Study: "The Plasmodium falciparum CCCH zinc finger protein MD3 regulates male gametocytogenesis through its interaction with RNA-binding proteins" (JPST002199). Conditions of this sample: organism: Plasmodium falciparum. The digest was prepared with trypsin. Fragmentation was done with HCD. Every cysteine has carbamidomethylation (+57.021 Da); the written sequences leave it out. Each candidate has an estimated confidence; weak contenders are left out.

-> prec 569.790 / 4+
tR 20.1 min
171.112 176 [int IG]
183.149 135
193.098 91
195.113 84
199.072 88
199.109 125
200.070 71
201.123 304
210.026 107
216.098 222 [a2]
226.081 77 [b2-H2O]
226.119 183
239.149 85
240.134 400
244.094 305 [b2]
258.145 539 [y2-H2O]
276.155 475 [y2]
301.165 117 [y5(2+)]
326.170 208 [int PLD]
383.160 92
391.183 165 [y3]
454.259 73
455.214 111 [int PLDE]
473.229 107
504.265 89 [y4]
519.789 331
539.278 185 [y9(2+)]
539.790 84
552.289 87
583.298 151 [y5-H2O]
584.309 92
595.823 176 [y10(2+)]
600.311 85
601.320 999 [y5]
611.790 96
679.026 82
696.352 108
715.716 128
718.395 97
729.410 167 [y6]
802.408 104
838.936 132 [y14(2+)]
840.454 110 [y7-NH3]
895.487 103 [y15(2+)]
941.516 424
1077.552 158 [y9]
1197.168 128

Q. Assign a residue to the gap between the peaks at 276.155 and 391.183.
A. The match is aspartate (D): gap 115.028, residue mass 115.027.

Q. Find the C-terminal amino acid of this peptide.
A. Lysine (K).

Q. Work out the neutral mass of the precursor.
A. Computed: 2275.131 Da. Method: (m/z − 1.00728) × 4.

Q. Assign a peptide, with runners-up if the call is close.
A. NEDKIDKNEIGYQKPLDEK
Estimated confidence: 0.99

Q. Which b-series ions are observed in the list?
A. b2.

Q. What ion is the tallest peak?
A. What appears at m/z 601.320 is y5, namely the last 5 residues (PLDEK), charge 1+.

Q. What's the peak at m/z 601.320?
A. Ion y5 is the peak at m/z 601.320: the last 5 residues (PLDEK), charge 1+.